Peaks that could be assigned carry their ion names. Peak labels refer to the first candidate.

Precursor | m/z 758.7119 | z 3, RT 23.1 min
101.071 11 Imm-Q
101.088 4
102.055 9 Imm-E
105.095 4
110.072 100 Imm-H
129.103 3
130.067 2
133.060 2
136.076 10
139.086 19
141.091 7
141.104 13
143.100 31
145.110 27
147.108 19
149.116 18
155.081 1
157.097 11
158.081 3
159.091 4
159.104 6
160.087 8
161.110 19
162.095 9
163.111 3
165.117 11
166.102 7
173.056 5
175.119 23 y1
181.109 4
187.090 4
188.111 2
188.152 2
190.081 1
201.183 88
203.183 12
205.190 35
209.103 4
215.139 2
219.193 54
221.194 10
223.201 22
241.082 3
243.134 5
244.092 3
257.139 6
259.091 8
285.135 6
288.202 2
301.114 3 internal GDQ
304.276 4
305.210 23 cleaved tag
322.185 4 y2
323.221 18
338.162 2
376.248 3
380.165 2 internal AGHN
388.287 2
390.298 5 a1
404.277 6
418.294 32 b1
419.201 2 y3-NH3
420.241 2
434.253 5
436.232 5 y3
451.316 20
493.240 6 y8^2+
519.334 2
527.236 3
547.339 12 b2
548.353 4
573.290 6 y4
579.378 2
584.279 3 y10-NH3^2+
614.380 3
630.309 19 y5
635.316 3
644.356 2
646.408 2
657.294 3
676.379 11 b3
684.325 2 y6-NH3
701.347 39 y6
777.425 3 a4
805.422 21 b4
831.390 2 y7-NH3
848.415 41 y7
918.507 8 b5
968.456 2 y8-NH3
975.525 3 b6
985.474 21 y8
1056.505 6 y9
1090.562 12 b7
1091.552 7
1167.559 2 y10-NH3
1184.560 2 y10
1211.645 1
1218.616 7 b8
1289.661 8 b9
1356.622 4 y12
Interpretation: (+304.21)-IEEELGDQAHFAGHNFR (confident, 99%)
Monoisotopic mass: 2273.1132 Da
Share of listed intensity explained: 43%
Cleavages seen: 16 of 16
Stretches of unproven order: none

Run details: Organism of origin: Acanthochromis polyacanthus. The sample: material: whole brain; time: juvenile, 5 weeks old; extract: protein, tryptic peptides, SCX fractionated; mixed channels: control and elevated CO2 (short-term, long-term, inter-generational) for sensitive and tolerant parental phenotypes. Enzyme used for proteolysis: trypsin. Source instrument: Q Exactive HF.